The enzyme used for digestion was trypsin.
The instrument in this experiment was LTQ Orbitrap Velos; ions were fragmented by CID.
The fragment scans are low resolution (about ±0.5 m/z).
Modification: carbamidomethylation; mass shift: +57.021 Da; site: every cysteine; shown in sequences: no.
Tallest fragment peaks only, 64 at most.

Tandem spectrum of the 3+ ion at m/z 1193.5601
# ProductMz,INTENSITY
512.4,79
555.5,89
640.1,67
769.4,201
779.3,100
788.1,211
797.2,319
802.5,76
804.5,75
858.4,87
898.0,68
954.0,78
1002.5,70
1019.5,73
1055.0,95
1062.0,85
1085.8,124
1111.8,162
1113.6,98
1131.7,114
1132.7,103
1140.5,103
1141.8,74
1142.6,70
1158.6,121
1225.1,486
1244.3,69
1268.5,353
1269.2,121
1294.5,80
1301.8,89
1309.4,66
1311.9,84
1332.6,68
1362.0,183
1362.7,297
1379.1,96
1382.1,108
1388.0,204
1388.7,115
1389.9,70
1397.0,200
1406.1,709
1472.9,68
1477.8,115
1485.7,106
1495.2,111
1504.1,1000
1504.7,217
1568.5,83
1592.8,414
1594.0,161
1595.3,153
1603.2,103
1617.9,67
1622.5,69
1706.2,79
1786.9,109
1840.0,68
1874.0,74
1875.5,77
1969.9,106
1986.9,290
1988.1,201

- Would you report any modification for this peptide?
  Nope.

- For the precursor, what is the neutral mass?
  Neutral mass = 3 × (m/z − 1.00728) = 3577.658 Da.

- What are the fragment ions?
  1019.5 -> y9, 1294.5 -> y12, 1592.8 -> y15, 797.2 -> y15++, 954.0 -> y18++, 1062.0 -> y20++, 1111.8 -> y21++, 1268.5 -> y24++, 1311.9 -> y25++, 1362.0 -> y26++, 1406.1 -> y27++, 1504.1 -> y29++, 769.4 -> b7, 1131.7 -> b11, 1786.9 -> b17, 1874.0 -> b18, 1986.9 -> b19, 1595.3 -> b31++, 1002.5 -> y9-NH3, 1477.8 -> y14-H2O, 1113.6 -> b11-H2O, 1969.9 -> b19-NH3, 1132.7 -> b11 isotope, 1594.0 -> y15 isotope

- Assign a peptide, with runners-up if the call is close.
  SQQTQPVSTSSPQTSQNSLPNSTSSSNSVLENEK (very strong, 99%)